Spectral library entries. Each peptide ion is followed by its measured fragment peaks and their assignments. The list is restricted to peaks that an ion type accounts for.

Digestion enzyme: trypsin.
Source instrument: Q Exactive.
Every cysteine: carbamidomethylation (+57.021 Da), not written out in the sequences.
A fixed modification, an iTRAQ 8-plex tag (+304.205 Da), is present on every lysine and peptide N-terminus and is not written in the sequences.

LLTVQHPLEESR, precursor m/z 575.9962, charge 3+
101.071:15 "Imm-Q"
110.072:100 "Imm-H"
112.087:5 "Imm-R-NH3"
175.119:29 "y1+"
245.128:31 "y2-NH3+"
262.151:19 "y2+"
391.192:5 "y3+"
418.292:28 "b1+"
531.376:22 "b2+"
614.413:13 "b3-H2O+"
632.420:14 "b3+"
633.319:5 "y5+"
730.371:50 "y6+"
731.486:5 "b4+"
849.426:16 "y7-H2O+"
859.551:13 "b5+"
867.422:5 "y7+"
Posterior probability: 99%

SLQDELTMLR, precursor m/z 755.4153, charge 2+
104.053:10 "Imm-M"
158.093:9 "y1-NH3+"
175.119:67 "y1+"
392.239:30 "b1+"
633.377:36 "b3+"
748.409:17 "b4+"
762.413:48 "y6+"
877.445:18 "b5+"
1005.491:29 "y8+"
1118.584:14 "y9+"
1205.618:100 "b8-NH3+"
Posterior probability: 99%

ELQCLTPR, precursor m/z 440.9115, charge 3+
101.071:29 "Imm-Q"
102.055:5 "Imm-E"
112.087:11 "Imm-R-NH3"
133.043:21 "Imm-C(cam)"
158.092:17 "y1-NH3+"
175.119:60 "y1+"
255.145:27 "y2-NH3+"
272.171:25 "y2+"
373.217:20 "y3+"
406.256:6 "a1+"
434.250:100 "b1+"
486.301:15 "y4+"
547.333:21 "b2+"
646.335:35 "y5+"
757.365:13 "y6-NH3+"
Posterior probability: 99%

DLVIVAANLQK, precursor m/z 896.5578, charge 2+
213.157:7 "int LV"
305.209:21 "cleaved tag"
420.236:100 "b1+"
451.312:38 "y1+"
533.321:52 "b2+"
604.387:7 "a3+"
632.393:71 "b3+"
745.469:53 "b4+"
844.535:31 "b5+"
915.571:22 "b6+"
948.564:8 "y6+"
1047.624:21 "y7+"
1160.713:12 "y8+"
1372.895:8 "y10+"
Posterior probability: 99%

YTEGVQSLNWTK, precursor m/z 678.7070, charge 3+
101.071:33 "Imm-Q"
102.055:10 "Imm-E"
129.102:17 "int GV-CO"
136.076:31 "Imm-Y"
157.097:11 "int GV"
159.092:68 "Imm-W"
173.128:41 "int SL-CO"
201.123:49 "int SL"
228.134:13 "int VQ"
273.134:12 "int NW-CO"
301.129:10 "int NW"
305.209:32 "cleaved tag"
440.278:10 "a1+"
451.314:82 "y1+"
468.272:48 "b1+"
552.362:84 "y2+"
569.317:18 "b2+"
698.358:23 "b3+"
738.450:19 "y3+"
755.384:100 "b4+"
826.453:14 "a5+"
835.449:10 "y4-NH3+"
852.488:22 "y4+"
854.451:59 "b5+"
982.507:21 "b6+"
1051.535:23 "b7-H2O+"
1069.558:14 "b7+"
1296.658:10 "b9+"
Posterior probability: 99%